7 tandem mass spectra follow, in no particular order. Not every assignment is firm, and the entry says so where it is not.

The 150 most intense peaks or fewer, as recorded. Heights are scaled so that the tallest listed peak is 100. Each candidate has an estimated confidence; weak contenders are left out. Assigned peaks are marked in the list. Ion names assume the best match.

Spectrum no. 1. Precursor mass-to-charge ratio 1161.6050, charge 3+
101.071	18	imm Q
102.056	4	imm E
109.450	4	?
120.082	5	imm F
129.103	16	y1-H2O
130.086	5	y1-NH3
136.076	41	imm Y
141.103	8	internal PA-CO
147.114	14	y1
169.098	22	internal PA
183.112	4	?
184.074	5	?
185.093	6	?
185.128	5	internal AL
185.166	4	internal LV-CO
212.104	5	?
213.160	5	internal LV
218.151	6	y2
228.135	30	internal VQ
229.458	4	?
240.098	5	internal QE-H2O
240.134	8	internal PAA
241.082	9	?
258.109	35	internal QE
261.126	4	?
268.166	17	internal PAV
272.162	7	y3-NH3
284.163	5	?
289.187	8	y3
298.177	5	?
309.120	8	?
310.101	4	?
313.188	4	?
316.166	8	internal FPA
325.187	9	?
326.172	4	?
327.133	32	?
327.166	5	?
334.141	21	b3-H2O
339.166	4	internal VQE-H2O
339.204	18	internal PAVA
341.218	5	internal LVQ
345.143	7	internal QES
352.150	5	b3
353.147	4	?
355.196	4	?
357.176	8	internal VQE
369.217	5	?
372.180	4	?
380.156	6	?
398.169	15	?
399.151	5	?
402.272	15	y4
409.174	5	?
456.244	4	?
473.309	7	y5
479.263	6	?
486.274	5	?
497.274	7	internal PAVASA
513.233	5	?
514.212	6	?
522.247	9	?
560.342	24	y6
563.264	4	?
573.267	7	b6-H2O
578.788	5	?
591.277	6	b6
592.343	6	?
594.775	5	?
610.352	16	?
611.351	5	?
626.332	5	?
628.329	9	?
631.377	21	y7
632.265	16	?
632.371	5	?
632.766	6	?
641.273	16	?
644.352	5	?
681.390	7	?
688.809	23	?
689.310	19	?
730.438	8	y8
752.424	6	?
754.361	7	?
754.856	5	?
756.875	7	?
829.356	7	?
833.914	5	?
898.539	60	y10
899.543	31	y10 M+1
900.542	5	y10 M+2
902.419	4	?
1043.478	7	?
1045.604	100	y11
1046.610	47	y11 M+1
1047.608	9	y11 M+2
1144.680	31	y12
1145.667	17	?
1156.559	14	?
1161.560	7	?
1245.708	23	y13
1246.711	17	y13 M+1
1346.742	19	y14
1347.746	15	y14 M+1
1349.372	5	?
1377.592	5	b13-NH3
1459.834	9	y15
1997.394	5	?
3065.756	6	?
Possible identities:
#1 TSYPAAC[Carbamidomethyl]NSVETLLVQESALTTVFPAVASALAAK as its M+2 isotope (highly likely, 85%)
#2 something unlisted (less likely, 15%)
Elemental formula: C154H250N38O51S | Monoisotopic mass: 3479.7858 Da | From protein: glutamate-5-semialdehyde dehydrogenase (pro-3, Q1K6U2) | Protein's organism: Neurospora crassa

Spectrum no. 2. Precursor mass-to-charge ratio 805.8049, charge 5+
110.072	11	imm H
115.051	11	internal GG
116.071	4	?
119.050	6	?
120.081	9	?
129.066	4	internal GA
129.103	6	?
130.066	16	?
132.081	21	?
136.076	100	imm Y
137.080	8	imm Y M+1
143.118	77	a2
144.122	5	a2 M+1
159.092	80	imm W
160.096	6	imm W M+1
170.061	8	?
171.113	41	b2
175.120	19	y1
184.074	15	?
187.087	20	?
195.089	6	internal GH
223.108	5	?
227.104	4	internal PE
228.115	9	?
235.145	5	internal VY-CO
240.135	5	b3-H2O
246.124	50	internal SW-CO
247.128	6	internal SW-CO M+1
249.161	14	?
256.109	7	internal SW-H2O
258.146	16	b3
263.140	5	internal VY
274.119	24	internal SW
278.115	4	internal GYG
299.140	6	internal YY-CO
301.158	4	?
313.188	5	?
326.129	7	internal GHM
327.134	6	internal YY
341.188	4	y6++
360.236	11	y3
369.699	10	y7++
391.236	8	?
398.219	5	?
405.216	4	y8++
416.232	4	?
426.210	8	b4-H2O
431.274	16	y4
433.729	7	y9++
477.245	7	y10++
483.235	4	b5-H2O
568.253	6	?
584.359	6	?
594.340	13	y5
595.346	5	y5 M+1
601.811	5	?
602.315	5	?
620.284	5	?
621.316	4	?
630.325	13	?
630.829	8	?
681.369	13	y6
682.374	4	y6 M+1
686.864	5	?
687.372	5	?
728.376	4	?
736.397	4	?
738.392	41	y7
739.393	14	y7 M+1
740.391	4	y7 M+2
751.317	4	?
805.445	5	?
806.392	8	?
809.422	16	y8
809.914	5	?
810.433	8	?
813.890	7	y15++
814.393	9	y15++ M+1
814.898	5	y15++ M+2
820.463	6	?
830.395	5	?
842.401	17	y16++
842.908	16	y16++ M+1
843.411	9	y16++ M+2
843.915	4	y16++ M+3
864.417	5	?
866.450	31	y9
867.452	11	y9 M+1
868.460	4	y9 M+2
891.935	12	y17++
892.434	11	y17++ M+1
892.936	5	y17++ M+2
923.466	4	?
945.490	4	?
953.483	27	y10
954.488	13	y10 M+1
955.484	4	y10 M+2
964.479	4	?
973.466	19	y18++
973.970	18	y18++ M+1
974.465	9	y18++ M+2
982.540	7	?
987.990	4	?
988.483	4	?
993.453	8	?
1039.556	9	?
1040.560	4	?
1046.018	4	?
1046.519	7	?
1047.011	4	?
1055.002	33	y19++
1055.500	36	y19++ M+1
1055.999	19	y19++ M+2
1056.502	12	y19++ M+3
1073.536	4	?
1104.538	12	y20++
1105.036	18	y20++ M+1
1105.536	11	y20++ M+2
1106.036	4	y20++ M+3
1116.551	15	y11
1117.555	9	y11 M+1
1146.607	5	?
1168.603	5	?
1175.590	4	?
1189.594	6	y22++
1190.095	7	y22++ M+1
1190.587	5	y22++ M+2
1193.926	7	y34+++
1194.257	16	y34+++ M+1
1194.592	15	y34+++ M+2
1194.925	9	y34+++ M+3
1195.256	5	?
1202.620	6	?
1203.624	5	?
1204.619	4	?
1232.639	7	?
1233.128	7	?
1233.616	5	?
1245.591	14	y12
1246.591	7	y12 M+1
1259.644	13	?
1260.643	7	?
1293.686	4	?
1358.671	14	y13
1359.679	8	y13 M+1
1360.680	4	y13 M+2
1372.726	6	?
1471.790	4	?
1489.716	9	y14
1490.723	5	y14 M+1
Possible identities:
#1 GLSWGGSLIRPEATGYGLVYYVGHMLEYSGAGSYAGKR as its M+2 isotope (almost certain, 99%)
Elemental formula: C183H272N48O53S | Monoisotopic mass: 4021.9785 Da | From protein: NADP-specific glutamate dehydrogenase (gdh, P00369) | Protein's organism: Neurospora crassa

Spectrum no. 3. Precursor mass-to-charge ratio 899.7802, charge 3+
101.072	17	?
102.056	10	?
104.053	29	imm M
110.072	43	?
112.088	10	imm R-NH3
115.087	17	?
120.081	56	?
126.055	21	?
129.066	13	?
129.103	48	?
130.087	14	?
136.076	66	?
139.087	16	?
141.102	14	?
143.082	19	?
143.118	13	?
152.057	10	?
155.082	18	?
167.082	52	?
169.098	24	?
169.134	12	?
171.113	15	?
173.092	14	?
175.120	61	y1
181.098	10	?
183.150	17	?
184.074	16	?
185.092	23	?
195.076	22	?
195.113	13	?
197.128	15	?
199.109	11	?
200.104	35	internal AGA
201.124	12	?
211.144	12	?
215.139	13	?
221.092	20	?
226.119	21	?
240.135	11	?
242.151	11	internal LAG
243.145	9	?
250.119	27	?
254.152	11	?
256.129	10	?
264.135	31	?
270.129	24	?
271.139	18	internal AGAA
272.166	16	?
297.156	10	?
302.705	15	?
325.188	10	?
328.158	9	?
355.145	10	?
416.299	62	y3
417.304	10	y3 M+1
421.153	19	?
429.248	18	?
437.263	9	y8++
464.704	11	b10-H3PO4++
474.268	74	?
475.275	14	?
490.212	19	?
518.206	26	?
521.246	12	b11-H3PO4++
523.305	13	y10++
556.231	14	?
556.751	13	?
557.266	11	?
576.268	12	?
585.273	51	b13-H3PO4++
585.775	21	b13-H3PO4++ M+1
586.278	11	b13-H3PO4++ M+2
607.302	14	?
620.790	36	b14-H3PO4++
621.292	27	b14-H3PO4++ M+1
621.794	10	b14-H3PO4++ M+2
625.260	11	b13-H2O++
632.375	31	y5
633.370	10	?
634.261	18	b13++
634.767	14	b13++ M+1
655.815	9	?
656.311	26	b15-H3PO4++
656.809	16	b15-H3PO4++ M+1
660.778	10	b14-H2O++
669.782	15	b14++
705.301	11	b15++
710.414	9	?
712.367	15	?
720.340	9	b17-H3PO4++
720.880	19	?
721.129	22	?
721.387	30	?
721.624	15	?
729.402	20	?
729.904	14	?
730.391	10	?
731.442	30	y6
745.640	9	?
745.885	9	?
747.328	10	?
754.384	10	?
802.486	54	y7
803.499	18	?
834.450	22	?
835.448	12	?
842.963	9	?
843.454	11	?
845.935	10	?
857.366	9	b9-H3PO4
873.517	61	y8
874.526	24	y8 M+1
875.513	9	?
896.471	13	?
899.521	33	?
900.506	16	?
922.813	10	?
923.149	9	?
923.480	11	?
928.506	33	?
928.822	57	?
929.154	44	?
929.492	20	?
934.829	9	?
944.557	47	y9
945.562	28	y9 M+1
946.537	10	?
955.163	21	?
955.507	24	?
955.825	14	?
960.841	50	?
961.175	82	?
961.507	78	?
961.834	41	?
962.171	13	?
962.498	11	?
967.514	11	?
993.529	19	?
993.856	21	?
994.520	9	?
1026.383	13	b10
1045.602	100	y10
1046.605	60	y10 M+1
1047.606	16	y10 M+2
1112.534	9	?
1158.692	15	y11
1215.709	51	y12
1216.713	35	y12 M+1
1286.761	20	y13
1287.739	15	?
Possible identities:
#1 SMS[Phospho]PSRGGDALAGAAAGITAAAVTDKLR as its M+2 isotope (more likely than not, 65%)
#2 S[Phospho]MSPSRGGDALAGAAAGITAAAVTDKLR as its M+2 isotope (less likely, 25%)
#3 SMSPS[Phospho]RGGDALAGAAAGITAAAVTDKLR as its M+2 isotope (less likely, 10%)
These differ only in where the modification sits.
From protein: Dim2-associated protein 1 (dap-1, V5IMT0) | Protein's organism: Neurospora crassa

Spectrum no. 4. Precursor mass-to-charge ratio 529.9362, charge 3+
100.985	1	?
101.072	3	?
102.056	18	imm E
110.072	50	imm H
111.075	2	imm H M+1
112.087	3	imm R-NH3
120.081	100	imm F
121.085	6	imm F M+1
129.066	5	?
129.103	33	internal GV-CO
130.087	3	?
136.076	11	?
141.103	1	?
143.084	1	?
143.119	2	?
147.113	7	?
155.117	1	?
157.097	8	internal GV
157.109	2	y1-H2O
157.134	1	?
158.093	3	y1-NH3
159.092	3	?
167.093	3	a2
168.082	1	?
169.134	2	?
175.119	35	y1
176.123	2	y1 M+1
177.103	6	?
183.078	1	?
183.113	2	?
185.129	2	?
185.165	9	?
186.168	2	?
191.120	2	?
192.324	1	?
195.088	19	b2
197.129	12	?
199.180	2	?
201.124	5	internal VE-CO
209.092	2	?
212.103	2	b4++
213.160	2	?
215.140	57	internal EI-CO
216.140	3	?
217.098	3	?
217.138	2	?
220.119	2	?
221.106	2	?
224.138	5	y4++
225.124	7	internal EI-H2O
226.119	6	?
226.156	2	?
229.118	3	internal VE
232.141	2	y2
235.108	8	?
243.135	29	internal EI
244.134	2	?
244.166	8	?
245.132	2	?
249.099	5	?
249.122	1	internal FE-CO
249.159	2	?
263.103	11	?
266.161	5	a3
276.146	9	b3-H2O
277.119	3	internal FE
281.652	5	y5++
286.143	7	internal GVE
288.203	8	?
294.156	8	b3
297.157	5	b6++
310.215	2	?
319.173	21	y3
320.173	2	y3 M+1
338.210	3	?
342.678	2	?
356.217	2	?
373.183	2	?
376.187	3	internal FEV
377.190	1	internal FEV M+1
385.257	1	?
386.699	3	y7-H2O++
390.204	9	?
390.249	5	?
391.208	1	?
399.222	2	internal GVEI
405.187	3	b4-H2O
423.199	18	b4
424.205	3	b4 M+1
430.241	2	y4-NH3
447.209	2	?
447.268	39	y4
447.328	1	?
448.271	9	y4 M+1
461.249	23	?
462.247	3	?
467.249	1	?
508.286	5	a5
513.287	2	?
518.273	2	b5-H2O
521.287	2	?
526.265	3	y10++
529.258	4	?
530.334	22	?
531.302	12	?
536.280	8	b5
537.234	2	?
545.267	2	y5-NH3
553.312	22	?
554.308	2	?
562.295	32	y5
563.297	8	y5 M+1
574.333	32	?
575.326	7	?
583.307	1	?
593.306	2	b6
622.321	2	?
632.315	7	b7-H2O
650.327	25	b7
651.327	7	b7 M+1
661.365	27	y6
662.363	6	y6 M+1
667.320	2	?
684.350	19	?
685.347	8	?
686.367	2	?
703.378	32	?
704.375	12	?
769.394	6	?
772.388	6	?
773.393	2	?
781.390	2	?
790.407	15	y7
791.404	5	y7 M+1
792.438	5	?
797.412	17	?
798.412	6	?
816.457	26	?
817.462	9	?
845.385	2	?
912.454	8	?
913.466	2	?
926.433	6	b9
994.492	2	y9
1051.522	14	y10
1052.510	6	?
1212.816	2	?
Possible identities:
#1 HGVEIGGFEVDKSGR as its M+1 isotope (almost certain, 99%)
Elemental formula: C68H107N21O23 | Monoisotopic mass: 1585.7849 Da | From protein: Protein arg-6, mitochondrial (arg-6, P54898) | Protein's organism: Neurospora crassa

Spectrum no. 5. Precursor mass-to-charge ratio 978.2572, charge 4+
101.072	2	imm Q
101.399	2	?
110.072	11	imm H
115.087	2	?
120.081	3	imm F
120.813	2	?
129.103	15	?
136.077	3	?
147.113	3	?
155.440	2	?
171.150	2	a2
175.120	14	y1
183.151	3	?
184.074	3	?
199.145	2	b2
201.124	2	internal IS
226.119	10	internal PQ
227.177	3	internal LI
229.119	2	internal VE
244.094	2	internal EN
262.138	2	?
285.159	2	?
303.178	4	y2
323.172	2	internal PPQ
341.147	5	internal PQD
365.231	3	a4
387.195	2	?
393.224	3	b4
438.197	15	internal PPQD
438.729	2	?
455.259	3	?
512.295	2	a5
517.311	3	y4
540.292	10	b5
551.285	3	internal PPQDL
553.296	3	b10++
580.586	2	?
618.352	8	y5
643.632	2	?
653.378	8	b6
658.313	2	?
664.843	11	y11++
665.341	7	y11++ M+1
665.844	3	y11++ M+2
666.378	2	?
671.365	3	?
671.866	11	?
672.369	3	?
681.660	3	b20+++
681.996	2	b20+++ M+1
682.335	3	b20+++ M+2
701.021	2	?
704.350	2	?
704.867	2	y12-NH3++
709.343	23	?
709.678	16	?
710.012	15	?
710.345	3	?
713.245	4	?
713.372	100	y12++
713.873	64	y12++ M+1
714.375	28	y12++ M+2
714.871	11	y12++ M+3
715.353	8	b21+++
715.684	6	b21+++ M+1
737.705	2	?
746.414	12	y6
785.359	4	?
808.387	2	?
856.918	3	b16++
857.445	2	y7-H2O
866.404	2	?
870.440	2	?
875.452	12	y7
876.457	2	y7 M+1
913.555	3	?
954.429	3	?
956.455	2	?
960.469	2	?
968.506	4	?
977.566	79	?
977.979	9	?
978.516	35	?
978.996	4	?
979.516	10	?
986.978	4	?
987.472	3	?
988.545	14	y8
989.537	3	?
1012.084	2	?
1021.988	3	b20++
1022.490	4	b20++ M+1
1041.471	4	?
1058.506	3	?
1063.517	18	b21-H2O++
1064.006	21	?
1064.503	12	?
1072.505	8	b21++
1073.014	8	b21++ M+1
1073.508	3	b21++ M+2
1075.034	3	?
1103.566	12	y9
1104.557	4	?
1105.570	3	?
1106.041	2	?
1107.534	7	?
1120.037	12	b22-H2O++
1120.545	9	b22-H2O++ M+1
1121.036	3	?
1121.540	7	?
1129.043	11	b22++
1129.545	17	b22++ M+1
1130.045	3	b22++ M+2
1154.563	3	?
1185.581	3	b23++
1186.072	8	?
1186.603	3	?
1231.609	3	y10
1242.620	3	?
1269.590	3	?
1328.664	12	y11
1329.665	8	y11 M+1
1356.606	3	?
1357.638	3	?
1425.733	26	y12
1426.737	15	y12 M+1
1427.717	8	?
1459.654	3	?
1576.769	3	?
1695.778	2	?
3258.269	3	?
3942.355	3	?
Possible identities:
#1 VVGHFISEHVENAGVHSGDATLILPPQDLEQTTIQR as its M+2 isotope (highly likely, 90%)
#2 VVGHFISEHVEN[Deamidated]AGVHSGDATLILPPQDLEQTTIQR as its M+1 isotope (less likely, 10%)
A deamidated peptide is hard to tell from a heavier isotope of the unmodified one.
Elemental formula: C171H271N49O56 | Monoisotopic mass: 3906.9864 Da | From protein: Multifunctional protein pyr-3 (pyr-3, Q7S8A6) | Protein's organism: Neurospora crassa

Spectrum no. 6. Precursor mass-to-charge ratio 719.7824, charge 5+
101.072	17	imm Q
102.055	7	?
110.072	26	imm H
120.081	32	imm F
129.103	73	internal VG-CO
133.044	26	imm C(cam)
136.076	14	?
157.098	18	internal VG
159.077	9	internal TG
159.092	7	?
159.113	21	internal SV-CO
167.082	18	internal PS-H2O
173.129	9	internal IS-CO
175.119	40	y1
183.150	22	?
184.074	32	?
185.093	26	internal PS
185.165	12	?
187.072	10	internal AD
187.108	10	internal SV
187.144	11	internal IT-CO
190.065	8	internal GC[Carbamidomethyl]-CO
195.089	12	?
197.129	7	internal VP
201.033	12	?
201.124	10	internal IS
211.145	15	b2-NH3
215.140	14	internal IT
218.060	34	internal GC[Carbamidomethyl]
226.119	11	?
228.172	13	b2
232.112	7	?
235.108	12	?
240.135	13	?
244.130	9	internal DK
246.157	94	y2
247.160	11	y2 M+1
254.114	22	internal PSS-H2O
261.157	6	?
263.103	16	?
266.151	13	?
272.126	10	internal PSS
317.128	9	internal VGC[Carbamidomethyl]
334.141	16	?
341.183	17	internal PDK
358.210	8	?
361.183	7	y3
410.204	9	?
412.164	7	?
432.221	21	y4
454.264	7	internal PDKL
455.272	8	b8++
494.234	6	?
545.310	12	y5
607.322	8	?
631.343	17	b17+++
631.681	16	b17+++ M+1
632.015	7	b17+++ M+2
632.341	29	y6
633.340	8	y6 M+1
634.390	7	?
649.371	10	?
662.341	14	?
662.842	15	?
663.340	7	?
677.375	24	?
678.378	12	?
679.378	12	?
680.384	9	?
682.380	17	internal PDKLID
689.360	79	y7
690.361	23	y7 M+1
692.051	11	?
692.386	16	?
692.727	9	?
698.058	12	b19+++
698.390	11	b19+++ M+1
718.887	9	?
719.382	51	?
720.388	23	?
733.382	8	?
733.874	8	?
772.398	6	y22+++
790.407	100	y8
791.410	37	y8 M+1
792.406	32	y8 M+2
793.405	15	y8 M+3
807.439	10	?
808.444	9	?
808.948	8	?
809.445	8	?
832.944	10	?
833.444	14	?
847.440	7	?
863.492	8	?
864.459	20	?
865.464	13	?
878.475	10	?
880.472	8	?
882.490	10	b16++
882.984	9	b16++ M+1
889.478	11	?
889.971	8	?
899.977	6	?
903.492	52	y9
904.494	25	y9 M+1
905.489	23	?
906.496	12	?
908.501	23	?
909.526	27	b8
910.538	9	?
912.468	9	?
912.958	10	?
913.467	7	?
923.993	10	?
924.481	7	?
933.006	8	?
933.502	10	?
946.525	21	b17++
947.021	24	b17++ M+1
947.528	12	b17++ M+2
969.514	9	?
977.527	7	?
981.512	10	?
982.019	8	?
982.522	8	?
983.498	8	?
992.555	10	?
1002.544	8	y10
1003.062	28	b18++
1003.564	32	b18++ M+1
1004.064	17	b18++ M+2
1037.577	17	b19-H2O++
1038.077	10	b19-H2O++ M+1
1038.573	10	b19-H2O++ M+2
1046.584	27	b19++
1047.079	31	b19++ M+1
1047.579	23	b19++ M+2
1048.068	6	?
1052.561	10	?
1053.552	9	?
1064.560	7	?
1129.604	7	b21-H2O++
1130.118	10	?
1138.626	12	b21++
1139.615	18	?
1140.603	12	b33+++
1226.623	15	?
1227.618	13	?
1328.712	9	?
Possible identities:
#1 KVPDKLIDPSSVSHIFQISPSVGC[Carbamidomethyl]VITGSIADAR as its M+1 isotope (almost certain, 99%)
Elemental formula: C158H261N43O50S | Monoisotopic mass: 3592.8923 Da | From protein: Proteasome subunit alpha type 6 (pca-1, Q7S051) | Protein's organism: Neurospora crassa

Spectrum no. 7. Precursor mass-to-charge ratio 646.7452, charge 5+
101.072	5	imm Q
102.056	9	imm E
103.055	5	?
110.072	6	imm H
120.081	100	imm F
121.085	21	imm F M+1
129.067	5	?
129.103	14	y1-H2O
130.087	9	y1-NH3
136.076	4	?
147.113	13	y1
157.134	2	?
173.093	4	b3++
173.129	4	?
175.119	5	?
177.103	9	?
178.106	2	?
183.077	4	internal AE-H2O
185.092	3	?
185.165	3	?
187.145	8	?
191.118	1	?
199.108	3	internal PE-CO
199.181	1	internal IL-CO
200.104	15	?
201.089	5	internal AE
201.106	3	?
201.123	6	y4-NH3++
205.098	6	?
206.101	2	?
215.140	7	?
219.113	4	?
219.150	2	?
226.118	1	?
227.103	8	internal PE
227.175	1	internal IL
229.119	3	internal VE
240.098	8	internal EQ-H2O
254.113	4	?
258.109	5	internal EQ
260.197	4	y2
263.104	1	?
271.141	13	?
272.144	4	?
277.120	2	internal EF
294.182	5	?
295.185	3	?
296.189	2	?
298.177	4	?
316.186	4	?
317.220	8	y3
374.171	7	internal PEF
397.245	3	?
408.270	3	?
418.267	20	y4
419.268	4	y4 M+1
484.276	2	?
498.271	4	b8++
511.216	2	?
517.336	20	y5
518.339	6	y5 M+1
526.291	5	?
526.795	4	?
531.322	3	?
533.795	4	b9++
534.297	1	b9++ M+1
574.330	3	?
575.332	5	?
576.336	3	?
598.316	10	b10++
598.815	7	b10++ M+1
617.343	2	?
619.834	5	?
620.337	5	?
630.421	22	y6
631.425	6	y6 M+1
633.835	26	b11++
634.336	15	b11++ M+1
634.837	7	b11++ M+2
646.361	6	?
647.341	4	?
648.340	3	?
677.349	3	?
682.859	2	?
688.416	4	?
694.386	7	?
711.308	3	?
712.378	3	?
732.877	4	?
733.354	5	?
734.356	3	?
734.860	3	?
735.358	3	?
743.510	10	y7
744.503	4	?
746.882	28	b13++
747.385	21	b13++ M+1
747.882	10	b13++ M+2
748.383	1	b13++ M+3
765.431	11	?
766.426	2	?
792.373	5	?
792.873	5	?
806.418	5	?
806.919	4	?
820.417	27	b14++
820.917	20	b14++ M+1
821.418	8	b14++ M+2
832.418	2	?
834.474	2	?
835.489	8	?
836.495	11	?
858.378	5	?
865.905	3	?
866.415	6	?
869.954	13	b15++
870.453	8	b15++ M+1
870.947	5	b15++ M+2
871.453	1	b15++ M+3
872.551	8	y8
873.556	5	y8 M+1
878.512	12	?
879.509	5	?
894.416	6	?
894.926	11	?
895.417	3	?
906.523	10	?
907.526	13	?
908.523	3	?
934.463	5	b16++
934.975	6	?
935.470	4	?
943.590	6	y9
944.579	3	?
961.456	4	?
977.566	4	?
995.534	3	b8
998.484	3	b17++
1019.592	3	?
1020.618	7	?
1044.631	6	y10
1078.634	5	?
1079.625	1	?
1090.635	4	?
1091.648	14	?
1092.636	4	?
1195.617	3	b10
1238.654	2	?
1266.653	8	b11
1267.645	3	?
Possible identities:
#1 TDKFRPIHAEAPEFVEQSTTAEILVTGIK as its M+2 isotope (highly likely, 95%)
Elemental formula: C145H231N37O46 | Monoisotopic mass: 3226.6874 Da | From protein: ATP synthase subunit beta, mitochondrial (atp-2, P23704) | Protein's organism: Neurospora crassa

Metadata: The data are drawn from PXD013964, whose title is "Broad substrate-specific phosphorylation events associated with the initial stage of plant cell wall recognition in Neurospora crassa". Species: Neurospora crassa. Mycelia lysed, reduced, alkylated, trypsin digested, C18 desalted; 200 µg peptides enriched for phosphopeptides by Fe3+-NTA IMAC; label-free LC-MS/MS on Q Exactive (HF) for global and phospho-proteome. Protein cleavage by trypsin.